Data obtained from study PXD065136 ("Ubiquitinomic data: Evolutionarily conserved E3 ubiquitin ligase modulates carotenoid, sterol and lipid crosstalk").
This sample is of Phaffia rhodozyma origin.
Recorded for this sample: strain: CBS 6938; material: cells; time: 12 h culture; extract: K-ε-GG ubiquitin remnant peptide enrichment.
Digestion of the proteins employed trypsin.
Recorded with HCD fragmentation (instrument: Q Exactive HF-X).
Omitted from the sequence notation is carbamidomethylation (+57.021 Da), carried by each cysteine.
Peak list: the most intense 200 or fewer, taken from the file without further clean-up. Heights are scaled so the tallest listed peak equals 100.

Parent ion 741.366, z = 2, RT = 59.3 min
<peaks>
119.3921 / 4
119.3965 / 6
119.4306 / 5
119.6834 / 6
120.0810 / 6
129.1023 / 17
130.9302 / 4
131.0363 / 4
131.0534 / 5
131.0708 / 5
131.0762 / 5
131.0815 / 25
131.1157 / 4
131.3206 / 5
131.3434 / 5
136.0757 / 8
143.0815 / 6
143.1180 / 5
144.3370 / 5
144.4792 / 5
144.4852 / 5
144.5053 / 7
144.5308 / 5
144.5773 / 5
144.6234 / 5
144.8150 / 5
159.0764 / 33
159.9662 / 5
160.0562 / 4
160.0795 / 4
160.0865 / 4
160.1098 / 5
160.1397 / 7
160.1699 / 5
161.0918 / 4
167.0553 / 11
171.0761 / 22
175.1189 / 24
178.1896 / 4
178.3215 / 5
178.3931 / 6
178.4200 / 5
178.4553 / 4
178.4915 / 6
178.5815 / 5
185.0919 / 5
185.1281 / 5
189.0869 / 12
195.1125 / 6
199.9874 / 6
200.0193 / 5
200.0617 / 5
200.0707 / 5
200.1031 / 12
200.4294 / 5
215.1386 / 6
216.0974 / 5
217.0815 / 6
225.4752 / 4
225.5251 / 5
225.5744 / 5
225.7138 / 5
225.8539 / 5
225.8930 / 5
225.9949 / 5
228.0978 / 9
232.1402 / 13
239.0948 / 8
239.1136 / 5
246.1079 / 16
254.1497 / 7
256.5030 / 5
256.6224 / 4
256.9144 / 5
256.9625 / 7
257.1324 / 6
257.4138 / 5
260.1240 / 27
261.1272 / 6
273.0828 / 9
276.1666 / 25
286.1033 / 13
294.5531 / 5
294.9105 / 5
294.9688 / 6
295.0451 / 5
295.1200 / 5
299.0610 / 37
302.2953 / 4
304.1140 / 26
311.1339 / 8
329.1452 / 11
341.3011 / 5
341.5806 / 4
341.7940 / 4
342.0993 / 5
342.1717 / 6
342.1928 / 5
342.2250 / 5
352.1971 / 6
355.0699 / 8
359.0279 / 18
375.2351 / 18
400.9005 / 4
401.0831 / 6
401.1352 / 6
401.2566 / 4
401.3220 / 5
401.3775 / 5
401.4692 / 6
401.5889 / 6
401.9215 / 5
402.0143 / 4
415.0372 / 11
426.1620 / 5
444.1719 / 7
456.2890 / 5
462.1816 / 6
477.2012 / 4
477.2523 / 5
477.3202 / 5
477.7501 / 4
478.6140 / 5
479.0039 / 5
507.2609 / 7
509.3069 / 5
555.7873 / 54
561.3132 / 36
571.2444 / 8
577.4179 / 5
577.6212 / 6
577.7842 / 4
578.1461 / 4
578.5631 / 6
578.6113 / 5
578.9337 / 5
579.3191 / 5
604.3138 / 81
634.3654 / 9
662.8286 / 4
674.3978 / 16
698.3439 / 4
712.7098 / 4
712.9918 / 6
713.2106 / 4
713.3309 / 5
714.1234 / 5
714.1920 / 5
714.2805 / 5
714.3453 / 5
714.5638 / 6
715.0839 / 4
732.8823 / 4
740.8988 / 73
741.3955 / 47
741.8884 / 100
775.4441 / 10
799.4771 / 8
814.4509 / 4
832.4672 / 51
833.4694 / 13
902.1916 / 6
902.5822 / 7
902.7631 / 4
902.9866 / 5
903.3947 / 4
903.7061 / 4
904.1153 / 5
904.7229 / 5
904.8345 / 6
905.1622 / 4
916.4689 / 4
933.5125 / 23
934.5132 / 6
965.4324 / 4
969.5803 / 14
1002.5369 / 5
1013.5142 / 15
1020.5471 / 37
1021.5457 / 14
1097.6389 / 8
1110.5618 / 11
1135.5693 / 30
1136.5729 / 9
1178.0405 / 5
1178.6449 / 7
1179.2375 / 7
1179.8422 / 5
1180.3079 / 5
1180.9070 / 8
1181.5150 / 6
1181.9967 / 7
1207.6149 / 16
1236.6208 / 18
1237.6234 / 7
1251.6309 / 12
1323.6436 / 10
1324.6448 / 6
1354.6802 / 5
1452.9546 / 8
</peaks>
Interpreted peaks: y1 +R (175.1189), y2 +T (276.1666), y3 +V (375.2351), y4 +W (561.3132), y5 +L (674.3978), y6 +T (775.4441), y7 +G (832.4672), y8 +T (933.5125), y9 +S (1020.5471), y10 +D (1135.5693), y11 +T (1236.6208), y12 +S (1323.6436), b2 +SA (159.0764), b3 +S (246.1079), b5 +TD (462.1816), y7-H2O (814.4509), y9-H2O (1002.5369), b3-H2O (228.0978), b4-H2O (329.1452), b5-H2O (444.1719), a2 (131.0815), AST internal (260.1240), STD-H2O internal (286.1033), STD internal (304.1140), b2 13C (160.0795), AST internal 13C (261.1272), y7 13C (833.4694), y8 13C (934.5132), y9 13C (1021.5457), y10 13C (1136.5729), y11 13C (1237.6234), y12 13C (1324.6448)
Shortlist:
1) SASTDSTGTLWVTR [very high, 99%]
Formula: C62H100N18O24 | Intensity explained: 29% | Bonds covered: 12 of 13 | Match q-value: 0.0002 | Taxon: Phaffia rhodozyma | Observed mass: 1480.717 Da | Stretches of unproven order: S1-A2